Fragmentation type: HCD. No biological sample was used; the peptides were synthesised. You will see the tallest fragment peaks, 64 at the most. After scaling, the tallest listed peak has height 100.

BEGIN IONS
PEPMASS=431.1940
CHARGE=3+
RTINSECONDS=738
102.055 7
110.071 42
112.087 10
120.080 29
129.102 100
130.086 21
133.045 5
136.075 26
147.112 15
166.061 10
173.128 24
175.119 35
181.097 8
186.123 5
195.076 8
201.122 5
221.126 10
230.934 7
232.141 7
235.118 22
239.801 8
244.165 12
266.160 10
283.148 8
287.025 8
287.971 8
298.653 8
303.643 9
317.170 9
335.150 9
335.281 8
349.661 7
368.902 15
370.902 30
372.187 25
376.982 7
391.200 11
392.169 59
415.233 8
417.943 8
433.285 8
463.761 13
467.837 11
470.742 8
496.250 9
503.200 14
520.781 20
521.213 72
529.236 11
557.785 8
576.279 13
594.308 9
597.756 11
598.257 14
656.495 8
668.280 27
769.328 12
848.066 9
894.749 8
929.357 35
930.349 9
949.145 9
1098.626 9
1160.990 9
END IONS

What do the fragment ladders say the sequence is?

Charge 3+ and m/z 431.1940 put the neutral mass of the precursor at 1290.560 Da.

y ions read from the C-terminal end; the starting point is water plus a proton (19.018):
y1 175.119: +156.101 = R
y2 335.150: +160.031 = C(+57.02)
y3 392.169: +57.019 = G
y4 521.213: +129.044 = E
y5 668.280: +147.067 = F
y6 769.328: +101.048 = T
y7 929.357: +160.029 = C(+57.02)
Whole peptide (MH+) minus the last y ion: 362.21 = residues not identified by this step

Reading, N- to C-terminus: [gap 362.21]C(+57.02)TFEGC(+57.02)R (unresolved stretches are given as masses).

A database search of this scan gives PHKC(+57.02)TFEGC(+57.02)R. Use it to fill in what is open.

- PHK: calculated 362.207, observed 362.21
Whole peptide: calculated 1290.560 Da, measured 1290.560.

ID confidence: 99%
Explained peaks: 102.06 is E immonium; 110.07 is H immonium; 112.09 is R-NH3 immonium; 120.08 is F immonium; 175.12 is y1; 235.12 is b2; 303.64 is b5-H2O^2; 335.15 is y2; 392.17 is y3; 503.20 is y4-H2O; 521.21 is y4; 529.24 is y8^2; 597.76 is y9^2; 598.26 is y9^2+i; 668.28 is y5; 769.33 is y6; 929.36 is y7